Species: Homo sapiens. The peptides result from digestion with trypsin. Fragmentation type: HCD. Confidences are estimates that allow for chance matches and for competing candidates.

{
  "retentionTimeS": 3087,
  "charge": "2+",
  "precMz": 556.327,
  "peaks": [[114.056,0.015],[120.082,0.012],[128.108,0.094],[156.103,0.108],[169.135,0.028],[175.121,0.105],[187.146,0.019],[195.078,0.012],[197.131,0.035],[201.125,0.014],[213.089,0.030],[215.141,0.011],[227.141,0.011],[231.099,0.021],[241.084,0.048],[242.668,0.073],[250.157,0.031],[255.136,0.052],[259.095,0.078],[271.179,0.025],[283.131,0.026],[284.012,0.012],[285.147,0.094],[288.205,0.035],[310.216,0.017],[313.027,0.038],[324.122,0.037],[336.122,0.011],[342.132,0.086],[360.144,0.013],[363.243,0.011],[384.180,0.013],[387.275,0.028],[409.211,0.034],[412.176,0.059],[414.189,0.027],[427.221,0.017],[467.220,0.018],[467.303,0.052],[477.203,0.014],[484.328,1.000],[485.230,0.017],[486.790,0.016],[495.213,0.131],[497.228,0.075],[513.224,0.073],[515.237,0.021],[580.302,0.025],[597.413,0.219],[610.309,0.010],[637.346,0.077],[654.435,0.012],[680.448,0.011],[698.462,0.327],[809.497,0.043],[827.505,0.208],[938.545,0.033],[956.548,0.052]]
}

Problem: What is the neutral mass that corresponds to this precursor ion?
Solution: (m/z − 1.00728) × 2 = 1110.639 Da.

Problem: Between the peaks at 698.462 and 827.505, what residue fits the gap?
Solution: They sit 129.043 apart, and that matches glutamate (E) (residue mass 129.043).

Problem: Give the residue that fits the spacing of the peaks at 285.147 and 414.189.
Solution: gap=129.042; residue=glutamate (E); residue mass=129.043

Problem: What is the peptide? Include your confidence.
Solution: (+42.01)-LEETLPVIR, 0.99

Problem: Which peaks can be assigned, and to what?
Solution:
mz,ion
128.11,a1
156.10,b1
169.14,int(PV-CO)
175.12,y1
187.15,int(TL-CO)
197.13,int(PV)
213.09,int(ET-H2O)
215.14,int(TL)
231.10,int(ET)
241.08,int(EE-H2O)
242.67,y4++
259.10,int(EE)
271.18,y2-NH3
285.15,b2
288.21,y2
310.22,int(LPV)
342.13,int(EET-H2O)
360.14,int(EET)
387.28,y3
414.19,b3
467.30,y4-NH3
484.33,y4
497.23,b4-H2O
515.24,b4
597.41,y5
610.31,b5-H2O
680.45,y6-H2O
698.46,y6
809.50,y7-H2O
827.51,y7
938.55,y8-H2O
956.55,y8

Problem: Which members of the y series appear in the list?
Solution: y1, y2, y3, y4, y5, y6, y7 and y8.

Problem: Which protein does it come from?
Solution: ATPase GET3 (GET3, O43681), residues 222 to 230.